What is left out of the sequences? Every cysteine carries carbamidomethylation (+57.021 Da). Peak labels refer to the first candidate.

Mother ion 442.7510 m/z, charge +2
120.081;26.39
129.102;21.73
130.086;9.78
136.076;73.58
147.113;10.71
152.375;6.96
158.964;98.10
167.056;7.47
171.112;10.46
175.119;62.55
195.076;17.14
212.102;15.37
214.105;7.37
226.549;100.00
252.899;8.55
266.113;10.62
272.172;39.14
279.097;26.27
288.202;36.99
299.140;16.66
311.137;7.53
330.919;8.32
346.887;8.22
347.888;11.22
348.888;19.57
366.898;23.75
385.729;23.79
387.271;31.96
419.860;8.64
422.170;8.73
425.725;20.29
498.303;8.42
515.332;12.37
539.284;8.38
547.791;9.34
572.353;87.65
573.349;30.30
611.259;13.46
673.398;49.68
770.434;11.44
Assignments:
175.119: y(1) +R
288.202: y(2) +I
387.271: y(3) +V
515.332: y(4) +Q
572.353: y(5) +G
673.398: y(6) +T
385.729: y(7) 2+ +P
212.102: b(2) +NP
498.303: y(4)-NH3
195.076: b(2)-NH3
Call: NPTGQVIR
Reliability: almost certain
Close rivals: n/a
PTMs: none | Elemental formula: C37H65N13O12 | Mass error: -0.1 ppm | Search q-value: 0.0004 | Precursor neutral mass: 883.487 Da | Order taken from the database: none

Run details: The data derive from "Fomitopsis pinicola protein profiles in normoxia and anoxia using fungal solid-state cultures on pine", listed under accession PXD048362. organism=Fomitopsis pinicola. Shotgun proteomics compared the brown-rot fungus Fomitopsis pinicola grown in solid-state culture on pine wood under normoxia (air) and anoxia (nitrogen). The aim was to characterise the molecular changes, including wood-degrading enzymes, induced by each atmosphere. Protease for the digest: trypsin. Recorded on Orbitrap Exploris 480.